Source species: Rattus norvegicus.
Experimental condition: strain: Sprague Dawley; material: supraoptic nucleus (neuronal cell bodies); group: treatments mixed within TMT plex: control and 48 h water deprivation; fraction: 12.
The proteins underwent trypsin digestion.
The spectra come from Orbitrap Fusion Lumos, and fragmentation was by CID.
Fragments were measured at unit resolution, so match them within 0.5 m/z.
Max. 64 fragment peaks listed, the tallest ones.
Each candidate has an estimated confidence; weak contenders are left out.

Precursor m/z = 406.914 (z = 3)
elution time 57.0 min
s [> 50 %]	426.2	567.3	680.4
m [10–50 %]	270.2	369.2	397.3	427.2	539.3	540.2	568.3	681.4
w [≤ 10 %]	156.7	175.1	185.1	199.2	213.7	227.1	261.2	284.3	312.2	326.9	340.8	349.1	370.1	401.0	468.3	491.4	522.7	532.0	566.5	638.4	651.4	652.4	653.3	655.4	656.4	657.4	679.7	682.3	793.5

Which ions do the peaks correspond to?
y1 = 175.1, y2 = 312.2, y3 = 369.2, y4 = 426.2, y4^2 = 213.7, y5 = 539.3, y5^2 = 270.2, y6^2 = 326.9, b1 = 468.3, b2 = 567.3, b3 = 680.4, b3^2 = 340.8, b4 = 793.5, b4^2 = 397.3, precursor-18^3 = 401.0, y3 isotope = 370.1, y4 isotope = 427.2, y5 isotope = 540.2, b2 isotope = 568.3, b3 isotope = 681.4

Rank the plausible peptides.
#1 (tmtpro)-YVILGGHR | 99%

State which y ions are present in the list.
y1, y2, y3, y4, y5 and y6.

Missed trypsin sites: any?
The peptide contains none.

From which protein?
Glutamate carboxypeptidase 2 (Folh1, P70627), residues 373 to 380; it is shared, with other genes numbering 1.